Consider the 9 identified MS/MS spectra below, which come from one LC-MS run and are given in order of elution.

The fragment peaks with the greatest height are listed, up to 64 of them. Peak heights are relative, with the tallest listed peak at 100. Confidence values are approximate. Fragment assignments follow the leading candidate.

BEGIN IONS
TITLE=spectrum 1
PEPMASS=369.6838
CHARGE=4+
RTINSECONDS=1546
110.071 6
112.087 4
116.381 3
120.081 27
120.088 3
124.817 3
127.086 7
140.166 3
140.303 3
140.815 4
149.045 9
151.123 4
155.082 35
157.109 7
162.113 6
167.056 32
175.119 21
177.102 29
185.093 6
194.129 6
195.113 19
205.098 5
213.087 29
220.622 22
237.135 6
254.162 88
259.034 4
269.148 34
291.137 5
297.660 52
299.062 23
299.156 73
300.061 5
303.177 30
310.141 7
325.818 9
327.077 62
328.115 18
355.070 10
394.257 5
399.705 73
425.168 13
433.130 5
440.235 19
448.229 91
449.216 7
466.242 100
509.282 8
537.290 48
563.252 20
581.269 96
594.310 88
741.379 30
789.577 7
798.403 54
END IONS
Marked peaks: 466.242 (b4) | 581.269 (b5) | 448.229 (y8(2+)) | 254.162 (b2) | 594.310 (y5) | 299.156 (y8(3+)) | 399.705 (y7(2+)) | 798.403 (y7) | 297.660 (y5(2+)) | 537.290 (y4) | 155.082 (internal-PG) | 269.148 (y4(2+)) | 303.177 (y2) | 741.379 (y6) | 177.102 (internal-GF-CO) | 213.087 (internal-PD) | 120.081 (immonium F) | 220.622 (y3(2+)) | 175.119 (y1) | 563.252 (y10(2+)) | 440.235 (y3) | 195.113 (internal-PP) | 328.115 (internal-PDD) | 425.168 (internal-PPDD) | 449.216 (b4-NH3) | 157.109 (y1-H2O) | 127.086 (internal-PG-CO) | 310.141 (internal-PPD) | 237.135 (b2-NH3) | 110.071 (immonium H) | 185.093 (internal-PD-CO) | 205.098 (internal-GF) | 291.137 (b5(2+)) | 112.087 (immonium R-NH3)
Interpretation: RPPDDPGFGPHQR - very high, 99%
Calculated mass: 1474.7066 Da | Source protein: Disintegrin and metalloproteinase domain-containing protein 17 (ADAM17, P78536) | Protein positions: 19-31

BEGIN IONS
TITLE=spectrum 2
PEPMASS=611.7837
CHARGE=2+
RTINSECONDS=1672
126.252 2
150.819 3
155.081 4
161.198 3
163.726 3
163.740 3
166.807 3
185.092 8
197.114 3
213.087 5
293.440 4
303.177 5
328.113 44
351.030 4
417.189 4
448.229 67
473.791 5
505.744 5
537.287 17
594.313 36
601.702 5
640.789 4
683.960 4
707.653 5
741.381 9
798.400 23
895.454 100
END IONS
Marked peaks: 895.454 (y8) | 448.229 (y8(2+)) | 328.113 (b3) | 594.313 (y5) | 798.400 (y7) | 537.287 (y4) | 741.381 (y6) | 185.092 (a2) | 505.744 (y9(2+)) | 303.177 (y2) | 213.087 (b2) | 155.081 (internal-PG)
Interpretation: PDDPGFGPHQR - very high, 99%
Calculated mass: 1221.5527 Da | Source protein: Disintegrin and metalloproteinase domain-containing protein 17 (ADAM17, P78536) | Protein positions: 21-31

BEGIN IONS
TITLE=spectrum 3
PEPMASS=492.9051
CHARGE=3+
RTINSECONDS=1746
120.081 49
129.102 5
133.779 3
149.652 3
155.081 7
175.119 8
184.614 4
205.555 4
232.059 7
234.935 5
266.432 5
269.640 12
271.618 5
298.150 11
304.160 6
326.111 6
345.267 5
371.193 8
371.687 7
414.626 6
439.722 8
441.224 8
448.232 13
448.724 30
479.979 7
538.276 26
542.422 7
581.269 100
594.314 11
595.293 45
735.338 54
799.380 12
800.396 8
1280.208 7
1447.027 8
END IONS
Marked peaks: 581.269 (b5) | 735.338 (b7) | 120.081 (immonium F) | 595.293 (y5) | 448.724 (y8(2+)) | 538.276 (y4) | 448.232 (b4-H2O) | 799.380 (y7) | 269.640 (y4(2+)) | 298.150 (y5(2+)) | 441.224 (y3) | 175.119 (y1) | 155.081 (internal-PG) | 371.687 (y6(2+)) | 304.160 (y2)
Interpretation: RPPDDPGFGPHQ[+0.9840]R - very high, 99%
Calculated mass: 1475.6906 Da | Source protein: Disintegrin and metalloproteinase domain-containing protein 17 (ADAM17, P78536) | Protein positions: 19-31

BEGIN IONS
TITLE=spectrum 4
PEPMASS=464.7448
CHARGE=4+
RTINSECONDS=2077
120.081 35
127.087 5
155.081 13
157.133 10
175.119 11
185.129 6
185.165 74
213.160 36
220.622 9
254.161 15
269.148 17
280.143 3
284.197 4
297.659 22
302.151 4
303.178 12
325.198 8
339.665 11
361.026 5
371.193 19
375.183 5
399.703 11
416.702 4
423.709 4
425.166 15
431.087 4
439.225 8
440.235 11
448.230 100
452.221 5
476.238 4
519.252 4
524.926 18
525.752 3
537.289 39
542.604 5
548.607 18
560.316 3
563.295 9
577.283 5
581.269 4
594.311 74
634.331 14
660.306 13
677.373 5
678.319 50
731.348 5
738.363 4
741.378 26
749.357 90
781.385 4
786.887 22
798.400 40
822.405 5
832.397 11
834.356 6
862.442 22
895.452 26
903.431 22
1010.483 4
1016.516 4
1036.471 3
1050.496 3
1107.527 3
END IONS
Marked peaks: 448.230 (y8(2+)) | 185.165 (a2) | 594.311 (y5) | 678.319 (internal-PRPPDD) | 798.400 (y7) | 537.289 (y4) | 213.160 (b2) | 120.081 (immonium F) | 741.378 (y6) | 895.452 (y8) | 297.659 (y5(2+)) | 786.887 (y14(2+)) | 371.193 (y6(2+)) | 548.607 (y15(3+)) | 524.926 (y14(3+)) | 269.148 (y4(2+)) | 425.166 (internal-PPDD) | 254.161 (internal-PR) | 660.306 (y12(2+)) | 155.081 (internal-PG) | 303.178 (y2) | 440.235 (y3) | 399.703 (y7(2+)) | 175.119 (y1) | 157.133 (internal-LA-CO) | 220.622 (y3(2+)) | 563.295 (internal-PRPPD) | 325.198 (internal-APR) | 185.129 (internal-LA) | 577.283 (y5-NH3) | 127.087 (internal-PG-CO) | 822.405 (y15(2+)) | 302.151 (internal-PGF) | 284.197 (b3) | 1010.483 (y9) | 738.363 (y13(2+))
Interpretation: VLAPRPPDDPGFGPHQR - very high, 99%
Calculated mass: 1854.9489 Da | Source protein: Disintegrin and metalloproteinase domain-containing protein 17 (ADAM17, P78536) | Protein positions: 15-31

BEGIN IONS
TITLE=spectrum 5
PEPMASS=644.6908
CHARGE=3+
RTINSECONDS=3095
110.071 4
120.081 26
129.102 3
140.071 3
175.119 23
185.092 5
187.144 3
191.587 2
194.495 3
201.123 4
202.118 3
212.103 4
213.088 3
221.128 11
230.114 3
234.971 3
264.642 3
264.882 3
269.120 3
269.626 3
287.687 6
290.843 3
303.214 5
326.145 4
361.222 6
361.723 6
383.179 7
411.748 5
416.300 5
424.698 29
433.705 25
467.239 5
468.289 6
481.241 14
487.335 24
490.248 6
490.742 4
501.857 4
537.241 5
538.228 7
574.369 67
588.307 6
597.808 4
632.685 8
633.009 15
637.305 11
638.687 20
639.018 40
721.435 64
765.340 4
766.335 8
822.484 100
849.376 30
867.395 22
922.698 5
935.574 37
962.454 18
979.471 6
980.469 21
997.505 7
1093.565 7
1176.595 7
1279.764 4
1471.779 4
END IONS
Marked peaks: 822.484 (y7) | 574.369 (y5) | 721.435 (y6) | 639.018 (precursor-NH3(3+)) | 935.574 (y8) | 120.081 (immonium F) | 433.705 (b8-H2O(2+)) | 487.335 (y4) | 175.119 (y1) | 867.395 (b8-NH3) | 980.469 (b9-NH3) | 638.687 (precursor-H2O(3+)) | 766.335 (b7-NH3) | 1093.565 (b10-NH3) | 383.179 (b7-H2O(2+)) | 997.505 (b9) | 538.228 (b5-NH3) | 490.248 (b9-H2O(2+)) | 468.289 (y8(2+)) | 361.222 (y6(2+)) | 287.687 (y5(2+)) | 411.748 (y7(2+)) | 303.214 (y2) | 537.241 (b5-H2O) | 416.300 (y3) | 490.742 (b9-NH3(2+)) | 597.808 (b11-NH3(2+)) | 326.145 (internal-STH) | 110.071 (immonium H) | 212.103 (b2-H2O) | 269.120 (b5-H2O(2+)) | 213.088 (b2-NH3) | 230.114 (b2) | 202.118 (a2)
Interpretation: QTSTHVETLLTFSALKR - very high, 99%
Calculated mass: 1931.0476 Da | Source protein: Disintegrin and metalloproteinase domain-containing protein 17 (ADAM17, P78536) | Protein positions: 61-77

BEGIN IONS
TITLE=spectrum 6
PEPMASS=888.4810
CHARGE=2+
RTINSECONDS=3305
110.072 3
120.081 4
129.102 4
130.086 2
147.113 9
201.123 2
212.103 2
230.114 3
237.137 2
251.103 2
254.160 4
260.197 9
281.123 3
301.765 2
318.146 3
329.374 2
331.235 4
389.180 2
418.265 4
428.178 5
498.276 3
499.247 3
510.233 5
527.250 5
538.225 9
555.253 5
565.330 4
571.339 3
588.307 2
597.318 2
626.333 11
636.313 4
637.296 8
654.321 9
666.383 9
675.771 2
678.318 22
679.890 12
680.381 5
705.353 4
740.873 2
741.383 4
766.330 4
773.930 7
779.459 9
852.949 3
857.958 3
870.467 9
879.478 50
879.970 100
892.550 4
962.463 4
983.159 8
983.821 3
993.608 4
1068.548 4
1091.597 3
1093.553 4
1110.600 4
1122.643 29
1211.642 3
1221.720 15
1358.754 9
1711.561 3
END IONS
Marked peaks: 879.970 (precursor-NH3(2+)) | 879.478 (precursor-H2O(2+)) | 1122.643 (y10) | 1221.720 (y11) | 679.890 (y12(2+)) | 779.459 (y7) | 666.383 (y6) | 538.225 (b5-NH3) | 654.321 (b6) | 260.197 (y2) | 147.113 (y1) | 1358.754 (y12) | 637.296 (b6-NH3) | 773.930 (y14(2+)) | 555.253 (b5) | 418.265 (y4) | 1093.553 (b10-NH3) | 129.102 (y1-H2O) | 120.081 (immonium F) | 331.235 (y3) | 892.550 (y8) | 565.330 (y5) | 766.330 (b7-NH3) | 993.608 (y9) | 636.313 (b6-H2O) | 110.072 (immonium H) | 1211.642 (b11) | 230.114 (b2) | 499.247 (b9(2+)) | 130.086 (y1-NH3) | 597.318 (b11-H2O(2+)) | 237.137 (internal-HV) | 212.103 (b2-H2O)
Interpretation: QTSTHVETLLTFSALK - very high, 99%
Calculated mass: 1774.9465 Da | Source protein: Disintegrin and metalloproteinase domain-containing protein 17 (ADAM17, P78536) | Protein positions: 61-76

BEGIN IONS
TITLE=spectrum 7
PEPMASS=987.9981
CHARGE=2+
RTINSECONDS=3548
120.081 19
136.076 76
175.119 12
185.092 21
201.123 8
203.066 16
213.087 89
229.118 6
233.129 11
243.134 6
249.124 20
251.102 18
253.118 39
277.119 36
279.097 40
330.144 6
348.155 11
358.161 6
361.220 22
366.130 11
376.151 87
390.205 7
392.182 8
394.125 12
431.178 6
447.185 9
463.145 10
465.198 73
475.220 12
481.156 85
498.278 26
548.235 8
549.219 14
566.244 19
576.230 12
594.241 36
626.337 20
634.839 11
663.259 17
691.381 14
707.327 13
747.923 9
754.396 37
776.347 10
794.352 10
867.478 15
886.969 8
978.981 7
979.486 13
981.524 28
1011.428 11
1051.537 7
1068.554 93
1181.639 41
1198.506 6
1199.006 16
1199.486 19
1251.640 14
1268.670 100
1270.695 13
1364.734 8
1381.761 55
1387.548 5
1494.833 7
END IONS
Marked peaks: 1268.670 (y11) | 1068.554 (y9) | 481.156 (b4) | 136.076 (immonium Y) | 1381.761 (y12) | 1181.639 (y10) | 279.097 (internal-DY) | 754.396 (y6) | 594.241 (b5) | 981.524 (y8) | 498.278 (y4) | 361.220 (y3) | 626.337 (y5) | 566.244 (a5) | 251.102 (internal-DY-CO) | 203.066 (b2) | 867.478 (y7) | 1251.640 (y11-NH3) | 691.381 (y12(2+)) | 707.327 (b6) | 979.486 (precursor-NH3(2+)) | 576.230 (b5-H2O) | 175.119 (y1) | 394.125 (internal-DYD) | 634.839 (y11(2+)) | 366.130 (b3) | 463.145 (b4-H2O) | 794.352 (b7) | 776.347 (b7-H2O) | 747.923 (y13(2+)) | 392.182 (internal-YDI) | 201.123 (internal-LS) | 886.969 (y15(2+)) | 1364.734 (y12-NH3) | 1494.833 (y13) | 1051.537 (y9-NH3) | 229.118 (internal-DI)
Interpretation: SDYDILSLSNIQQHSVR - very high, 99%
Calculated mass: 1973.9807 Da | Source protein: Disintegrin and metalloproteinase domain-containing protein 17 (ADAM17, P78536) | Protein positions: 40-56

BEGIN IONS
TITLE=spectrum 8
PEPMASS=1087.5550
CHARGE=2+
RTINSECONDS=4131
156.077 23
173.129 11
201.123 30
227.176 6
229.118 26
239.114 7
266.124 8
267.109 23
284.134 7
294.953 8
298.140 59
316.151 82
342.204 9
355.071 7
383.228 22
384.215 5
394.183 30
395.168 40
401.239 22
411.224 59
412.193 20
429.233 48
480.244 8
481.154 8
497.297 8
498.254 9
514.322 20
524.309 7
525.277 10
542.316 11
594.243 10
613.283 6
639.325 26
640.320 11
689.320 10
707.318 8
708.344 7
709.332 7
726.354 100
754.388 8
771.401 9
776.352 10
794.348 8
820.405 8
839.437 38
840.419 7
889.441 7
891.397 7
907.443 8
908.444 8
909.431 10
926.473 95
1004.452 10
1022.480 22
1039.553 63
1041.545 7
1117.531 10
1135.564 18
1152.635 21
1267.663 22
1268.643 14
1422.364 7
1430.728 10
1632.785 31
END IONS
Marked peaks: 726.354 (y6) | 926.473 (y8) | 316.151 (b3) | 1039.553 (y9) | 411.224 (b4-H2O) | 298.140 (b3-H2O) | 429.233 (b4) | 395.168 (y3-NH3) | 839.437 (y7) | 1632.785 (y14) | 201.123 (a2) | 394.183 (y3-H2O) | 639.325 (y5) | 229.118 (b2) | 156.077 (y1) | 267.109 (y2-NH3) | 1267.663 (y11) | 401.239 (a4) | 1152.635 (y10) | 412.193 (y3) | 514.322 (a5) | 1135.564 (b10) | 542.316 (b5) | 1430.728 (y12) | 1004.452 (b9-H2O) | 1117.531 (b10-H2O) | 525.277 (y4) | 342.204 (internal-DIL) | 908.444 (b8+i) | 481.154 (internal-SDYD) | 907.443 (b8) | 266.124 (y2-H2O) | 708.344 (y6-H2O) | 709.332 (y6-NH3) | 524.309 (b5-H2O) | 284.134 (y2) | 227.176 (internal-LL)
Interpretation: LDSLLSDYDILSLSNIQQH - very high, 99%
Calculated mass: 2173.0903 Da | Source protein: Disintegrin and metalloproteinase domain-containing protein 17 (ADAM17, P78536) | Protein positions: 35-53

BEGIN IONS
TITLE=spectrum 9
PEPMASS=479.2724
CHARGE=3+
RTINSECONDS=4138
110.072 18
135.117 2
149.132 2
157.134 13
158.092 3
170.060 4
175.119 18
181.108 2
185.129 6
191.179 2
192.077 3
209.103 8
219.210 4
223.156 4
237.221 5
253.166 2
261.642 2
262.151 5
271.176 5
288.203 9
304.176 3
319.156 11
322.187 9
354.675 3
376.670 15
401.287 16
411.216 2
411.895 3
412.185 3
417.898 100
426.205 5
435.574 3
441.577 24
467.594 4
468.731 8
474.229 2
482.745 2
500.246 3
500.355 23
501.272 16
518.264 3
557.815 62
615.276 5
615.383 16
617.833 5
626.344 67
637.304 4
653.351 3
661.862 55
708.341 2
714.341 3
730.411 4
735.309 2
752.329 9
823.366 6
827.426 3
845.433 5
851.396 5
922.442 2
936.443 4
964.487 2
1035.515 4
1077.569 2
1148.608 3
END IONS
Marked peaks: 417.898 (y10(3+)) | 626.344 (y10(2+)) | 557.815 (y9(2+)) | 661.862 (y11(2+)) | 441.577 (y11(3+)) | 500.355 (y4) | 175.119 (y1) | 110.072 (immonium H) | 401.287 (y3) | 615.383 (y5) | 501.272 (y8(2+)) | 157.134 (a2) | 322.187 (b3) | 288.203 (y2) | 468.731 (b8(2+)) | 209.103 (internal-AH) | 185.129 (b2) | 271.176 (y2-NH3) | 845.433 (y7) | 617.833 (y10-NH3(2+)) | 730.411 (y6) | 1035.515 (b9) | 827.426 (y7-H2O) | 304.176 (b3-H2O) | 500.246 (internal-IRDD) | 518.264 (b9(2+)) | 158.092 (y1-NH3) | 653.351 (y11-NH3(2+)) | 1148.608 (b10) | 411.216 (b7(2+)) | 181.108 (internal-AH-CO)
Interpretation: LAHIRDDDVIIR - very high, 99%
Calculated mass: 1434.7943 Da | Source protein: Disintegrin and metalloproteinase domain-containing protein 17 (ADAM17, P78536) | Protein positions: 128-139

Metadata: Organism(s): Homo sapiens. Fragmentation technique: HCD.